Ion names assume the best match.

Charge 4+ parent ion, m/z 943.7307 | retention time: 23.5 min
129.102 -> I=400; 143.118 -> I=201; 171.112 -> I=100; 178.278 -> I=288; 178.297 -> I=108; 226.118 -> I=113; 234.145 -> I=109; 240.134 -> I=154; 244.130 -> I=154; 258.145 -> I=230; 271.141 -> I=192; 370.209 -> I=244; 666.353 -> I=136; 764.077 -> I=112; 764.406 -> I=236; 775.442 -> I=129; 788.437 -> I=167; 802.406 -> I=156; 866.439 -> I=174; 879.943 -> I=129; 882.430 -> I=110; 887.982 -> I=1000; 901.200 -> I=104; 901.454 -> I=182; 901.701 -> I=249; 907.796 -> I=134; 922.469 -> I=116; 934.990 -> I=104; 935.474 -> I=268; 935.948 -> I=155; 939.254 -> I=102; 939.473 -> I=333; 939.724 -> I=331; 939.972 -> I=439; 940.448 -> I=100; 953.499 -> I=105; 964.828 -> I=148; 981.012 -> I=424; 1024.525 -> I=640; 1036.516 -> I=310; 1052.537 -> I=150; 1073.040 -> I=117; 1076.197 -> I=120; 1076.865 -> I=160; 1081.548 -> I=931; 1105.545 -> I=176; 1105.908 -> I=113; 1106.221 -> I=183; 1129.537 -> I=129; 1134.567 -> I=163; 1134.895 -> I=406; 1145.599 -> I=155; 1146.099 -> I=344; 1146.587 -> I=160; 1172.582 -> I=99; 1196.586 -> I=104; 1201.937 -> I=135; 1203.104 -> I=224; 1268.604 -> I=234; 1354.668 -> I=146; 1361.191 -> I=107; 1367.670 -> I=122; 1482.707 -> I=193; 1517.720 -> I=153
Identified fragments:
a2	143.118
b2	171.112
b3-H2O	240.134
internal-DK	244.130
b3	258.145
b7	666.353
y19(3+)	764.077
y19(3+) isotope	764.406
y6	788.437
y20(3+)	802.406
b9	882.430
y14(2+)	887.982
y32(4+)	901.200
y32(4+) isotope	901.454
y32(4+) 2nd isotope	901.701
parent-NH3(4+)	939.473
parent-NH3(4+) isotope	939.724
parent-NH3(4+) 2nd isotope	939.972
y16(2+)	981.012
y17(2+)	1024.525
b11	1052.537
y18-NH3(2+)	1073.040
y18(2+)	1081.548
y29(3+)	1105.545
y30(3+)	1134.567
y30(3+) isotope	1134.895
y19(2+)	1145.599
y19(2+) isotope	1146.099
y20(2+)	1203.104
b13	1268.604
b14	1367.670
b15	1482.707
Peptide call: GLSLSAHSEGLSEVDKNSGEPENTYILRPIFQQR (90%)
Modified residues: none
Molecular formula: C163H259N47O56
Monoisotopic mass: 3770.8864 Da
Explained intensity: 63%
Backbone bonds with an ion: 15 of 33
Source protein: Dynein light chain Tctex-type protein 2B (Dynlt2b, Q9CQ66)
Protein's organism: Mus musculus
Observed mass: 3770.894 Da

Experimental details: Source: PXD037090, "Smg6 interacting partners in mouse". Source organism: Mus musculus. Conditions of this sample: material: chromatoid body from testis; genotype: Smg6 germ-cell conditional knockout (Ngn3-Cre); extract: DDX4 immunoprecipitation (chromatoid body isolation). Proteins were subjected to digestion with trypsin. Spectra were acquired by HCD fragmentation; the instrument was LTQ Orbitrap Elite.